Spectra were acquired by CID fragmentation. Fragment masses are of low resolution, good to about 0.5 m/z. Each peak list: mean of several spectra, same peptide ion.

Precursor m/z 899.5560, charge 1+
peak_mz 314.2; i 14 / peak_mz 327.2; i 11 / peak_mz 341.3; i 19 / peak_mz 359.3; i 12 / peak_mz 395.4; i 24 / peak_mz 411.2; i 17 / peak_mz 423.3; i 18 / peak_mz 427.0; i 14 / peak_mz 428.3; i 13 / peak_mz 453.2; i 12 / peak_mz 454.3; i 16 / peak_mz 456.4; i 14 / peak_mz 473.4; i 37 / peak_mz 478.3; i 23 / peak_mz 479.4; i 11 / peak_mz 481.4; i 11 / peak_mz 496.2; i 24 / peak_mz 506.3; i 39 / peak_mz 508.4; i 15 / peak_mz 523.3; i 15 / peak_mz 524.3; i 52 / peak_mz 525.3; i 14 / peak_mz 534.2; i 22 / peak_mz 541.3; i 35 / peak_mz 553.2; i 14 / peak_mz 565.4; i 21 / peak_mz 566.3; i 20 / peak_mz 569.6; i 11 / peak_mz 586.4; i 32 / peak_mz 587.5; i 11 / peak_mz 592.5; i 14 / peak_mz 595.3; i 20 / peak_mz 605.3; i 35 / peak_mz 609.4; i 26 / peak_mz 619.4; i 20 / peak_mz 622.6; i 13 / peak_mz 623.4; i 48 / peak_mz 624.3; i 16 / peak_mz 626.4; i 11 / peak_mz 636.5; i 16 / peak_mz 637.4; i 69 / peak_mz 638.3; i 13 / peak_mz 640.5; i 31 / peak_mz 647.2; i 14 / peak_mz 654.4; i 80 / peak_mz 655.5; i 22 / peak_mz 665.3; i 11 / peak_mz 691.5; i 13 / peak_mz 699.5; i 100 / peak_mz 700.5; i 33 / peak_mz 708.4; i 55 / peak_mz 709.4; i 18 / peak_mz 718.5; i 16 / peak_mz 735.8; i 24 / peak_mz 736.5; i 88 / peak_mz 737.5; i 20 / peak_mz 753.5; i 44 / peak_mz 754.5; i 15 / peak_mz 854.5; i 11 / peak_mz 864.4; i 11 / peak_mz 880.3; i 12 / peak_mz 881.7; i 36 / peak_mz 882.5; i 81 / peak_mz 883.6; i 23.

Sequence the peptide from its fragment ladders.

In neutral form, the 1+ precursor at m/z 899.5560 has a mass of 898.549 Da.

Here is the y series, read from the C-terminus and starting from water plus a proton (19.018):
y ion 359.3: +340.3 = a gap of unknown composition
y ion 473.4: +114.1 = N
y ion 586.4: +113.0 = L/I
y ion 699.5: +113.1 = L/I
Difference between MH+ and the last y ion: 200.1 = a gap (could be A + E, or C + P, or L/I + S, or T + V, in either order)

b series, read from the N-terminus, starting from a proton (1.007):
b ion 314.2: +313.2 = a gap of unknown composition
b ion 541.3: +227.1 = a gap (could be A + R, or K/Q + V, or L/I + N, in either order)
b ion 654.4: +113.1 = L/I
b ion 753.5: +99.1 = V
Remaining mass between the last b ion and MH+ - H2O: 128.0 = K/Q

Putting the steps together: [200.1 Da]LLNLV(K/Q). This is not a full sequence. L stands for leucine or isoleucine, which have the same mass.

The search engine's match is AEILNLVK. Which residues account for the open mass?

- AE: calculated 200.080, observed 200.1
The peptide's calculated mass is 898.549 Da.

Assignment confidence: 99%
Annotation: 314.2 = b(3) | 341.3 = y(3)-H2O | 359.3 = y(3) | 473.4 = y(4) | 523.3 = b(5)-H2O | 524.3 = b(5)-NH3 | 525.3 = b(5)-NH3 iso1 | 541.3 = b(5) | 586.4 = y(5) | 587.5 = y(5) iso1 | 626.4 = a(6) | 637.4 = b(6)-NH3 | 638.3 = b(6)-NH3 iso1 | 654.4 = b(6) | 655.5 = b(6) iso1 | 699.5 = y(6) | 700.5 = y(6) iso1 | 753.5 = b(7) | 754.5 = b(7) iso1 | 882.5 = precursor-NH3